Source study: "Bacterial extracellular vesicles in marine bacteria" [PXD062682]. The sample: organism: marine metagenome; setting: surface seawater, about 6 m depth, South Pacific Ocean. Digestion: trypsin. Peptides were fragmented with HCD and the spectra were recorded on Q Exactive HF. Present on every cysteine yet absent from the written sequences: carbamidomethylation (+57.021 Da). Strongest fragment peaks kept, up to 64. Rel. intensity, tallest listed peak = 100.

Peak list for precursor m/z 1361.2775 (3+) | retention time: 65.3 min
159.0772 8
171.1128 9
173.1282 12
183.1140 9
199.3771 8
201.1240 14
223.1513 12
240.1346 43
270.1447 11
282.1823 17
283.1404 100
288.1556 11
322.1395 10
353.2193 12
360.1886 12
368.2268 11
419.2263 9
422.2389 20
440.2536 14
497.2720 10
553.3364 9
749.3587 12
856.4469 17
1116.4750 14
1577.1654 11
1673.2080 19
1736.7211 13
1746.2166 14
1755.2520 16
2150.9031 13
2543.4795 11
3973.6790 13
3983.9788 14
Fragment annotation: none
Call: not identified
Measured neutral mass: 4080.811 Da